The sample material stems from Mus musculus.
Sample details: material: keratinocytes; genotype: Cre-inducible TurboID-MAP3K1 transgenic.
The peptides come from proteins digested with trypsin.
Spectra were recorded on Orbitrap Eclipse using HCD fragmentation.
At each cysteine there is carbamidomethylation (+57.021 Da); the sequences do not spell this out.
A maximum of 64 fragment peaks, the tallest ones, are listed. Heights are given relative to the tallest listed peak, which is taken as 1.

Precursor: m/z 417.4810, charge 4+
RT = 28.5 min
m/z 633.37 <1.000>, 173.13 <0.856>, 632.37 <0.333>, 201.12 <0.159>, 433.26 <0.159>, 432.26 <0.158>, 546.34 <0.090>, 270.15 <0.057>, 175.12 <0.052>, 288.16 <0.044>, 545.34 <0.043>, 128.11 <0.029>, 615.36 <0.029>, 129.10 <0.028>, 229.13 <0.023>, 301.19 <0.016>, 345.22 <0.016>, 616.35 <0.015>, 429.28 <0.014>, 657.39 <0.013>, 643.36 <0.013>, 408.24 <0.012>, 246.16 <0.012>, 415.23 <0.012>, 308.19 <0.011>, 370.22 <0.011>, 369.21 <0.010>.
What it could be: {"VEGDLKGPDVDIKGPK": "possible, 60%"}
Peak labels: 129.10 -> y1-H2O; 201.12 -> a2; 301.19 -> y3; 370.22 -> y7-NH3++; 429.28 -> y4; 657.39 -> y6